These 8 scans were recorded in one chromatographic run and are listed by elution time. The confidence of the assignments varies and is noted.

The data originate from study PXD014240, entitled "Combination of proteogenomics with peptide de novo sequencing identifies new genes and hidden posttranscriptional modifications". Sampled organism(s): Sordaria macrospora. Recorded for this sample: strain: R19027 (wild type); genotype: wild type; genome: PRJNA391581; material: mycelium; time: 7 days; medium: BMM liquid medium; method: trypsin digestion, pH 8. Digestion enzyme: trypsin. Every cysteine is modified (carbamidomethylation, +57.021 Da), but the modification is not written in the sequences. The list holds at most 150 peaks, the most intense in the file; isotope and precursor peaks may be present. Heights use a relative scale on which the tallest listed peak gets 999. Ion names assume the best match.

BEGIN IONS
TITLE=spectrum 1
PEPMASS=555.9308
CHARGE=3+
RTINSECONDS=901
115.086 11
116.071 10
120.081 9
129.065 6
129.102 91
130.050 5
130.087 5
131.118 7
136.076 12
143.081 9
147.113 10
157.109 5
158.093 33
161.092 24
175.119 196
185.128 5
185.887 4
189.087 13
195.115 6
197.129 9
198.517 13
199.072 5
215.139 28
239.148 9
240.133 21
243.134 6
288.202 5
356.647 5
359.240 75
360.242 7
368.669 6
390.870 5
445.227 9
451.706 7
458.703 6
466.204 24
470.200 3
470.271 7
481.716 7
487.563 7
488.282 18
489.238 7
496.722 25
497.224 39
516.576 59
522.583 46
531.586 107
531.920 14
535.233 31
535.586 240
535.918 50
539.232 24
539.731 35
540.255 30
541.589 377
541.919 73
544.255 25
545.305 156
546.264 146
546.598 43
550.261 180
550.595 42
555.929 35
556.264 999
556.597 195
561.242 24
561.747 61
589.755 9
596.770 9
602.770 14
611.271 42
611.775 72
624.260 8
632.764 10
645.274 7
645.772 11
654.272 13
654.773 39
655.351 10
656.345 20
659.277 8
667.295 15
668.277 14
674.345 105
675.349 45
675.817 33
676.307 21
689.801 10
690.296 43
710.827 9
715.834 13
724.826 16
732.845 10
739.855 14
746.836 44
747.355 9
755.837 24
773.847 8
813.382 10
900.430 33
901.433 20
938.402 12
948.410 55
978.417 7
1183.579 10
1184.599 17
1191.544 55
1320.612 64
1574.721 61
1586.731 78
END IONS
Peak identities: 175.119 (y1) | 550.261 (parent-NH3^3) | 545.305 (y5) | 674.345 (y6) | 359.240 (y3) | 675.349 (y6 M+1) | 611.271 (y11^2) | 550.595 (parent-NH3^3 M+1) | 555.929 (parent^3) | 158.093 (y1-NH3) | 496.722 (b9^2) | 161.092 (a2) | 561.242 (b10^2) | 656.345 (y6-H2O) | 488.282 (y4) | 602.770 (y11-NH3^2) | 189.087 (b2) | 654.272 (b12^2) | 938.402 (y8) | 645.772 (b12-NH3^2) | 689.801 (b13^2) | 589.755 (b11^2) | 360.242 (y3 M+1) | 470.271 (y4-H2O) | 645.274 (b12-H2O^2) | 288.202 (y2) | 157.109 (y1-H2O)
Top candidate: TSQKPVSPEEGEALR + a calcium ion in place of two protons (+37.947 Da) (site open) (strong)

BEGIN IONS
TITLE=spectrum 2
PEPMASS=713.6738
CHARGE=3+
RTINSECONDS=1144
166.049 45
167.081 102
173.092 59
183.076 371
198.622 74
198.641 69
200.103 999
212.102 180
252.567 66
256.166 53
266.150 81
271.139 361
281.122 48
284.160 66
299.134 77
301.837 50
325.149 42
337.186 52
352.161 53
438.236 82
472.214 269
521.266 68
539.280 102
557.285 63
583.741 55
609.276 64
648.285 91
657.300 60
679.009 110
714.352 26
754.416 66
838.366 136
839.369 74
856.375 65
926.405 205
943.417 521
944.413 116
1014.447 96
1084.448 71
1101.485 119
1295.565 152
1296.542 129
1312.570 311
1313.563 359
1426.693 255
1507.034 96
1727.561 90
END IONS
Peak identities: 200.103 (b2) | 943.417 (y8) | 183.076 (b2-NH3) | 271.139 (b3) | 1313.563 (y12 M+1) | 1312.570 (y12) | 472.214 (y4) | 926.405 (y8-NH3) | 212.102 (internal PN) | 1295.565 (y12-NH3) | 838.366 (y7-H2O) | 1101.485 (y10) | 944.413 (y8 M+1) | 1014.447 (y9) | 648.285 (y12-NH3^2) | 266.150 (internal PSV-H2O) | 299.134 (internal PNS) | 839.369 (y7-H2O M+1) | 1084.448 (y10-NH3) | 284.160 (internal PSV) | 856.375 (y7) | 173.092 (internal TA) | 281.122 (internal PNS-H2O)
Top candidate: AQAPSVTATPNSASQQQHQTS (strong)

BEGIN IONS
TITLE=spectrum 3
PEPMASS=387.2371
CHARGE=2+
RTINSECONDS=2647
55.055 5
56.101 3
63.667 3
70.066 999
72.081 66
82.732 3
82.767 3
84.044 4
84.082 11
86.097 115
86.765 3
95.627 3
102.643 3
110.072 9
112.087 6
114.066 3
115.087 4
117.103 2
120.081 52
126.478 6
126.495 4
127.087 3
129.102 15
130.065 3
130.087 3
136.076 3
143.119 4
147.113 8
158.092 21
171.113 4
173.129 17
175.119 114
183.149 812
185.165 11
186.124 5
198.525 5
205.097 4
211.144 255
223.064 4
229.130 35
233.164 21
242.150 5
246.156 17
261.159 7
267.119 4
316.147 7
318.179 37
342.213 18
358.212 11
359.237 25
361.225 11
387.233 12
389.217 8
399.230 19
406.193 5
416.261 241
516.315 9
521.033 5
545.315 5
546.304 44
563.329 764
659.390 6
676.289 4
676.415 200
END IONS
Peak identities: 70.066 (immonium P) | 183.149 (a2) | 563.329 (y5) | 211.144 (b2) | 416.261 (y4) | 676.415 (y6) | 86.097 (immonium L/I) | 175.119 (y1) | 120.081 (immonium F) | 546.304 (y5-NH3) | 318.179 (internal LFG) | 229.130 (y2-NH3) | 359.237 (y3) | 158.092 (y1-NH3) | 233.164 (internal LF-CO) | 399.230 (y4-NH3) | 342.213 (y3-NH3) | 246.156 (y2) | 358.212 (b3) | 389.217 (internal FGLA) | 261.159 (internal LF) | 112.087 (immonium R-NH3) | 659.390 (y6-NH3) | 242.150 (internal GLA) | 205.097 (internal FG) | 143.119 (internal GL-CO) | 171.113 (internal GL)
Top candidate: PLFGLAR (very strong)

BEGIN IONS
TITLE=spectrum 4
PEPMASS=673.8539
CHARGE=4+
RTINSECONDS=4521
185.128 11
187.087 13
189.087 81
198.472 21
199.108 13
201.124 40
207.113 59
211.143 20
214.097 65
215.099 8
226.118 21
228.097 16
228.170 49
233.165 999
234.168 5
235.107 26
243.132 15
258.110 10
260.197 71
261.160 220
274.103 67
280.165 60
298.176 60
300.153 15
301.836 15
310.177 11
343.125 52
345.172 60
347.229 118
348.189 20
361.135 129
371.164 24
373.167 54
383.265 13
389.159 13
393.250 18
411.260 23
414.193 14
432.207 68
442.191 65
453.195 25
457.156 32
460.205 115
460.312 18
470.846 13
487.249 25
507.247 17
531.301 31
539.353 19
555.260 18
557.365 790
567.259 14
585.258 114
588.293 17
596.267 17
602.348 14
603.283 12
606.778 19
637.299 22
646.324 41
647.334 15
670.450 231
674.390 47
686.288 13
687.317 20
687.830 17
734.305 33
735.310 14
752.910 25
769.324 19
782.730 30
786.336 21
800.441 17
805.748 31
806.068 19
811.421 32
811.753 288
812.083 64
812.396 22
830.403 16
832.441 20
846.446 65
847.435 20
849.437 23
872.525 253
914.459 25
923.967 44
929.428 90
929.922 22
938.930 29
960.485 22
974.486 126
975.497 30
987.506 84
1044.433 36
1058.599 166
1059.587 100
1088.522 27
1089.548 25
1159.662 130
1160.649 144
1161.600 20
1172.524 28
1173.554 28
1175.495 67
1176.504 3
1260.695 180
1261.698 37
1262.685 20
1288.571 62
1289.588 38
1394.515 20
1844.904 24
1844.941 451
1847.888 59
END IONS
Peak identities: 233.165 (a2) | 557.365 (y5) | 1844.941 (y15) | 872.525 (y7) | 670.450 (y6) | 261.160 (b2) | 1260.695 (y10) | 1058.599 (y8) | 1159.662 (y9) | 361.135 (internal STGD) | 347.229 (y3) | 460.205 (internal DDKT) | 189.087 (internal ST) | 260.197 (y2) | 274.103 (internal TGD) | 280.165 (internal PLS-H2O) | 298.176 (internal PLS) | 228.170 (internal VK) | 201.124 (internal LS) | 1261.698 (y10 M+1) | 457.156 (internal PEDD) | 811.421 (y21^3) | 782.730 (b20^3) | 914.459 (y15-NH3^2) | 849.437 (b22^3) | 411.260 (internal IPLS) | 211.143 (internal IP) | 348.189 (b3) | 539.353 (y5-H2O) | 460.312 (y4) | 389.159 (internal WW[Oxidation]) | 603.283 (b6-H2O) | 234.168 (a2 M+1)
Top candidate: FLSTGDVKPEDDKTTWW[Oxidation]IPLSLK (moderate)

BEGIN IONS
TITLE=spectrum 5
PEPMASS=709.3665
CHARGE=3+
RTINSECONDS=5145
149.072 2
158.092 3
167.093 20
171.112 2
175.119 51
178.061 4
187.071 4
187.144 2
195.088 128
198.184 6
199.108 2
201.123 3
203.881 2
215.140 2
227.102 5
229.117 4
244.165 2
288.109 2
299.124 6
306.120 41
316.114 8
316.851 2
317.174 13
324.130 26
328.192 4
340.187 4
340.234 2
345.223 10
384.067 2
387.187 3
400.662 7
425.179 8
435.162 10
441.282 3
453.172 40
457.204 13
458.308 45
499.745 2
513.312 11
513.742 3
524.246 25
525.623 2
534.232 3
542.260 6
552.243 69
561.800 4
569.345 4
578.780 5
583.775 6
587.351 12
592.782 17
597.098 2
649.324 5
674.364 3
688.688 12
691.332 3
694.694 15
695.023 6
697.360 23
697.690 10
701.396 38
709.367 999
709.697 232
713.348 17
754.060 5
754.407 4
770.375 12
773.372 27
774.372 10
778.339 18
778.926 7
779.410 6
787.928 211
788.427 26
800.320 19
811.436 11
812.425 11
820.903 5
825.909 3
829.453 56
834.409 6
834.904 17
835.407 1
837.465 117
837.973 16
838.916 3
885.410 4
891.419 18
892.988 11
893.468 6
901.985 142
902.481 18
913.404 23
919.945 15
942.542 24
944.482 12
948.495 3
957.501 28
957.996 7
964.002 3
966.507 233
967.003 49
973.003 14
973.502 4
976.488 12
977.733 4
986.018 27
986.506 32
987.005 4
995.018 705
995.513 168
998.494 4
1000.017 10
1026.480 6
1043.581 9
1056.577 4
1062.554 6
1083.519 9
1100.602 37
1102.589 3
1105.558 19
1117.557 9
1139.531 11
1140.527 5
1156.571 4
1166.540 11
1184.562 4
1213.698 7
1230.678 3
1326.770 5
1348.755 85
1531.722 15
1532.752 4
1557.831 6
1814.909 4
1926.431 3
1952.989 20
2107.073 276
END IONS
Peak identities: 709.367 (parent^3) | 995.018 (y18^2) | 966.507 (y17^2) | 709.697 (parent^3 M+1) | 787.928 (y14^2) | 995.513 (y18^2 M+1) | 901.985 (y16^2) | 195.088 (b2) | 837.465 (y15^2) | 552.243 (b5) | 829.453 (y7) | 175.119 (y1) | 967.003 (y17^2 M+1) | 458.308 (y4) | 306.120 (b3-H2O) | 453.172 (b4) | 701.396 (y6) | 1100.602 (y10) | 986.506 (y18-NH3^2) | 957.501 (y17-H2O^2) | 986.018 (y18-H2O^2) | 324.130 (b3) | 788.427 (y14^2 M+1) | 524.246 (a5) | 942.542 (y8) | 913.404 (b8) | 167.093 (a2) | 800.320 (b7) | 902.481 (y16^2 M+1) | 592.782 (b11^2) | 834.904 (b15^2) | 713.348 (b13^2) | 837.973 (y15^2 M+1) | 919.945 (b17^2) | 457.204 (b8^2) | 770.375 (b14^2) | 976.488 (b18^2) | 587.351 (y5) | 811.436 (y7-H2O) | 812.425 (y7-NH3) | 892.988 (y16-H2O^2) | 1166.540 (b11-H2O) | 345.223 (y3) | 435.162 (b4-H2O) | 1043.581 (y9) | 1083.519 (b10) | 425.179 (a4) | 316.114 (internal GEE) | 1213.698 (y11) | 400.662 (b7^2) | 778.926 (y14-H2O^2) | 957.996 (y17-H2O^2 M+1) | 893.468 (y16-NH3^2) | 583.775 (b11-H2O^2) | 1557.831 (y14-NH3) | 779.410 (y14-NH3^2) | 542.260 (b10^2) | 1026.480 (b9) | 1326.770 (y12) | 649.324 (b12^2) | 1184.562 (b11) | 885.410 (a8) | 187.071 (internal GE) | 229.117 (internal EV) | 998.494 (a9) | 987.005 (y18-NH3^2 M+1) | 569.345 (y5-H2O) | 534.232 (b5-H2O) | 158.092 (y1-NH3) | 513.742 (b9^2) | 201.123 (internal EV-CO) | 441.282 (y4-NH3) | 187.144 (internal TI-CO) | 215.140 (internal TI) | 171.112 (internal LG) | 835.407 (b15^2 M+1)
Top candidate: HGEEVPELLGTIQNELGIR with a sodium ion in place of a proton (+21.982 Da) (unlocalised) (strong)

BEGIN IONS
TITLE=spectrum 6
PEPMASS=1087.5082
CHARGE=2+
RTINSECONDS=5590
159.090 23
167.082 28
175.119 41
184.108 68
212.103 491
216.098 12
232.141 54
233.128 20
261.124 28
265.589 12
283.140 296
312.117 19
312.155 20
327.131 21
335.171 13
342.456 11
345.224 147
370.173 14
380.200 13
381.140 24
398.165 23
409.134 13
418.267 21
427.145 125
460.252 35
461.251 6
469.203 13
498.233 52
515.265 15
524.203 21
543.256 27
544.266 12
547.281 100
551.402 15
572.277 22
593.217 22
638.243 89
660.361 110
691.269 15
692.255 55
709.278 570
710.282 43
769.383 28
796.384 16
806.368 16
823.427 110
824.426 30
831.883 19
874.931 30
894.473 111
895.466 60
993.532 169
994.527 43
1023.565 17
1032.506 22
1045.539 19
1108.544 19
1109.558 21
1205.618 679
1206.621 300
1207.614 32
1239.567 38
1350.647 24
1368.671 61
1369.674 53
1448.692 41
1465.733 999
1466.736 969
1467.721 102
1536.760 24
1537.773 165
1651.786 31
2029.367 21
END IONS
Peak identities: 1465.733 (y13) | 1466.736 (y13 M+1) | 1205.618 (y11) | 709.278 (b7) | 212.103 (internal PN) | 1206.621 (y11 M+1) | 283.140 (internal PNA) | 993.532 (y9) | 345.224 (y3) | 427.145 (b4) | 894.473 (y8) | 823.427 (y7) | 660.361 (y6) | 547.281 (y5) | 638.243 (b6) | 184.108 (internal PN-CO) | 1368.671 (y12) | 692.255 (b7-NH3) | 232.141 (y2) | 1369.674 (y12 M+1) | 710.282 (b7 M+1) | 994.527 (y9 M+1) | 1448.692 (y13-NH3) | 175.119 (y1) | 460.252 (y4) | 1207.614 (y11 M+2) | 824.426 (y7 M+1) | 261.124 (internal PY) | 543.256 (internal PNAPY) | 1536.760 (y14) | 1350.647 (y12-H2O) | 398.165 (internal ADPN) | 327.131 (internal DPN) | 524.203 (b5) | 312.155 (internal PDV) | 233.128 (internal PY-CO) | 1108.544 (y10) | 312.117 (b3) | 691.269 (b7-H2O) | 409.134 (b4-H2O) | 461.251 (y4 M+1)
Top candidate: [Glu->pyro-Glu]-EEADPNAPYPDVAYLSDLGR (moderate)

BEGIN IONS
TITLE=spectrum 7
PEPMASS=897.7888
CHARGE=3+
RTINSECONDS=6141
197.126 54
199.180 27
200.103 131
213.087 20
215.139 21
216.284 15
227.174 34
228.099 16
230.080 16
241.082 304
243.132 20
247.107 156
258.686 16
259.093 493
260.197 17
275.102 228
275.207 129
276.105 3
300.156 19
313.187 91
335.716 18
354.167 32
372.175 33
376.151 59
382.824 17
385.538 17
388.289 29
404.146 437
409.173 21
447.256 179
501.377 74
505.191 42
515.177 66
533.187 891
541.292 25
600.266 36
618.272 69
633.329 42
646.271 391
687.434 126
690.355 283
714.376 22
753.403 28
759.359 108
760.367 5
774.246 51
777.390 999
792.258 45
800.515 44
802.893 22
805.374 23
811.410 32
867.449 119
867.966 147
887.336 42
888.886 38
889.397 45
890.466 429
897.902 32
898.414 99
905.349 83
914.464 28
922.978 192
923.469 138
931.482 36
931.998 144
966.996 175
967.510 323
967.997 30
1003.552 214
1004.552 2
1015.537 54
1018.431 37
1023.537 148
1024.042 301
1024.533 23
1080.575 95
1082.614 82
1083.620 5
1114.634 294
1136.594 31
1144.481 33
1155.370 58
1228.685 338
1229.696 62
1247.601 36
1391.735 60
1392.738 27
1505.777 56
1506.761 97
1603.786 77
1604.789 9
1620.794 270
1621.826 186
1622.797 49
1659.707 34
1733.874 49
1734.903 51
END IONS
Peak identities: 533.187 (b4) | 259.093 (internal EE) | 404.146 (b3) | 646.271 (b5) | 1228.685 (y11) | 241.082 (internal EE-H2O) | 1024.042 (y18^2 M+1) | 1114.634 (y10) | 1620.794 (y14) | 275.102 (b2) | 922.978 (y16-NH3^2) | 966.996 (y17^2) | 247.107 (a2) | 1023.537 (y18^2) | 200.103 (internal AQ) | 275.207 (y2) | 687.434 (y6) | 867.449 (y15^2) | 759.359 (b6) | 313.187 (internal LAQ) | 1603.786 (y14-NH3) | 501.377 (y4) | 618.272 (a5) | 515.177 (b4-H2O) | 1229.696 (y11 M+1) | 1391.735 (y12) | 376.151 (a3) | 1505.777 (y13) | 1733.874 (y15) | 800.515 (y7) | 505.191 (a4) | 931.482 (y16^2) | 227.174 (internal IL) | 372.175 (internal EEI) | 354.167 (internal EEI-H2O) | 388.289 (y3) | 753.403 (y13^2) | 1392.738 (y12 M+1) | 199.180 (internal IL-CO) | 215.139 (internal EI-CO) | 243.132 (internal EI) | 300.156 (internal LGE) | 335.716 (y6-NH3^2) | 1604.789 (y14-NH3 M+1) | 760.367 (b6 M+1) | 276.105 (b2 M+1)
Top candidate: [Glu->pyro-Glu]-EYEEILAQIDNYNGEQLGELIKK (moderate)

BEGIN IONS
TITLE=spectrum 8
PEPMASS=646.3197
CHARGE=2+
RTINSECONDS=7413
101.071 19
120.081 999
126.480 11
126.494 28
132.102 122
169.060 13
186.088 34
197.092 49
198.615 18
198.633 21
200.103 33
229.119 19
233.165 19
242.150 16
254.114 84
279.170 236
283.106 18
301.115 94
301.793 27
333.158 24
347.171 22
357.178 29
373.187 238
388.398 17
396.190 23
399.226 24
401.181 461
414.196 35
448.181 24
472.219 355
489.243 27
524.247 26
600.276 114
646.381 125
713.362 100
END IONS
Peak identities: 120.081 (immonium F) | 401.181 (b4) | 472.219 (b5) | 373.187 (a4) | 279.170 (y2) | 132.102 (y1) | 600.276 (b6) | 713.362 (b7) | 301.115 (internal DGQ) | 254.114 (b3) | 197.092 (b2) | 414.196 (internal QLDG) | 186.088 (internal GQ) | 200.103 (internal AQ) | 357.178 (internal QLD) | 333.158 (internal GQF) | 448.181 (internal DGQF) | 347.171 (internal FAQ) | 101.071 (immonium Q) | 229.119 (internal LD) | 242.150 (internal QL)
Top candidate: VN[Ammonia-loss]GFAQLDGQFL (moderate)